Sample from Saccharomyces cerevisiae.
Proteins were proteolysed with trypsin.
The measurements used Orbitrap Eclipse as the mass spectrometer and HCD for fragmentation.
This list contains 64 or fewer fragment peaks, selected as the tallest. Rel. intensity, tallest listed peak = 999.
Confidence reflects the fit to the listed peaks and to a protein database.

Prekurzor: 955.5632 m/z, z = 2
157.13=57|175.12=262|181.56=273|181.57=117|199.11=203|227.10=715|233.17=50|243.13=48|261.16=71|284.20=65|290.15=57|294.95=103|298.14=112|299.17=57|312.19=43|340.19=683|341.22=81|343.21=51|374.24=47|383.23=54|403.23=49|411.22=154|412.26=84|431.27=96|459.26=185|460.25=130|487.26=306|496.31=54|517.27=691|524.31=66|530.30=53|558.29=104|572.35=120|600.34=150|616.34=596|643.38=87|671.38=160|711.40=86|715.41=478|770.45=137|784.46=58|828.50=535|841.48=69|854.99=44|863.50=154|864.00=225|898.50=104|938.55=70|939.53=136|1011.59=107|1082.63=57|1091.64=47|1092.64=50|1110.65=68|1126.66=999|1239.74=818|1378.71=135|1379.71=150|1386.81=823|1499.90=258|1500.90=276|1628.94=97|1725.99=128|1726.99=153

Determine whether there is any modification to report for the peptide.
Reportable modification: yes; acetylation on K8.

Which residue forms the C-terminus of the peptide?
R = arginine.

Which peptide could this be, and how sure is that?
{"IAPELFLK[Acetyl]QLVVGGLDR": "99%"}

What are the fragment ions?
y(1): 175.12
y(2): 290.15
y(3): 403.23
y(4): 460.25
y(5): 517.27
y(6): 616.34
y(7): 715.41
y(8): 828.50
y(10): 1126.66
y(11): 1239.74
y(12): 1386.81
y(13): 1499.90
y(14): 1628.94
y(15): 1725.99
y(15)++: 863.50
b(4): 411.22
b(5): 524.31
b(6): 671.38
b(7): 784.46
b(9): 1082.63
y(9)-H2O: 938.55
y(9)-NH3: 939.53
y(15)-NH3++: 854.99
a(2): 157.13
a(4): 383.23
a(5): 496.31
a(6): 643.38
PE-CO internal: 199.11
PE internal: 227.10
LF-CO internal: 233.17
EL internal: 243.13
LF internal: 261.16
LK[Acetyl] internal: 284.20
APE internal: 298.14
K[Acetyl]Q internal: 299.17
PEL internal: 340.19
QLV internal: 341.22
LFL internal: 374.24
LK[Acetyl]Q internal: 412.26
FLK[Acetyl] internal: 431.27
PELF internal: 487.26
PELFL internal: 600.34
PELFLK[Acetyl] internal: 770.45
y(15)++ isotope: 864.00
y(13) isotope: 1500.90
y(15) isotope: 1726.99

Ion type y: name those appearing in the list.
y1, y2, y3, y4, y5, y6, y7, y8, y10, y11, y12, y13, y14 and y15.

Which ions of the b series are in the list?
b4, b5, b6, b7 and b9.

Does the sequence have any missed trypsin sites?
Missed sites: 0.

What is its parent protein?
Lysine--tRNA ligase, cytoplasmic (KRS1, P15180), residues 301 to 317.